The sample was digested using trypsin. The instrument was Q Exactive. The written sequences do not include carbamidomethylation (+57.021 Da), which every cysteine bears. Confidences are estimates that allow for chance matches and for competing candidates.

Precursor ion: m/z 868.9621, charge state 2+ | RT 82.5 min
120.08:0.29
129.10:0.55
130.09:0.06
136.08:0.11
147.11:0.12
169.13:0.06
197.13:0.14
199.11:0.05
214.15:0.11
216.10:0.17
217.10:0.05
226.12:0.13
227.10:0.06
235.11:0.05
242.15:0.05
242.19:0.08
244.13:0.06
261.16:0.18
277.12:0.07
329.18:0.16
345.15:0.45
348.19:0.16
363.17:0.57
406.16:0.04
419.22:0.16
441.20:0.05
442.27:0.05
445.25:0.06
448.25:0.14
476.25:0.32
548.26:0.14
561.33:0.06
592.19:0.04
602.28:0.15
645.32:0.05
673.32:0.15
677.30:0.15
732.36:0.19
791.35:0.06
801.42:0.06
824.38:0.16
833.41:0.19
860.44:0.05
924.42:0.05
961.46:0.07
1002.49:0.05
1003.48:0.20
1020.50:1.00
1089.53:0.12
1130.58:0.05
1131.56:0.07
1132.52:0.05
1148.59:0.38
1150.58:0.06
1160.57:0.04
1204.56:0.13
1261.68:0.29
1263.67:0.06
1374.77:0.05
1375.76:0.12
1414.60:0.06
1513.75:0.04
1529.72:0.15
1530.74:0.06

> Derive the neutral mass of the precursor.
In daltons, 1735.910, from (m/z − 1.00728) × 2.

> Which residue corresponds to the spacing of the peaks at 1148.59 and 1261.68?
gap=113.09; residue=leucine or isoleucine (L/I); residue mass=113.08

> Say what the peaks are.
y1 +K: 147.11
y2 +N: 261.16
y3 +S: 348.19
y4 +A: 419.22
y5 +E: 548.26
y6 +E: 677.30
y7 +F: 824.38
y9 +PV: 1020.50
y10 +K: 1148.59
y11 +L: 1261.68
y12 +I: 1374.77
b2 +FS: 235.11
b3 +Q: 363.17
b4 +I: 476.25
y1-H2O: 129.10
y1-NH3: 130.09
y2-NH3: 244.13
y9-H2O: 1002.49
y10-H2O: 1130.58
y10-NH3: 1131.56
b2-H2O: 217.10
b3-H2O: 345.15
a4: 448.25
int(PV-CO): 169.13
int(PV): 197.13
int(QI-CO): 214.15
int(SQ): 216.10
int(QI): 242.15
int(LK): 242.19
int(FE): 277.12
int(SQI): 329.18
int(FEE): 406.16
int(SQIL): 442.27
int(PVFEE): 602.28
int(PVFEEA): 673.32
immonium F: 120.08

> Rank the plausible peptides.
{"FSQILKPVFEEASNK": "almost certain"}

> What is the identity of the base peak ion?
The identity of the m/z 1020.50 peak is y9: the last 9 residues (PVFEEASNK), charge 1+.

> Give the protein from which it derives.
Thioredoxin domain-containing protein (MEDL_37520, A0A8S3T177), residues 59 to 73.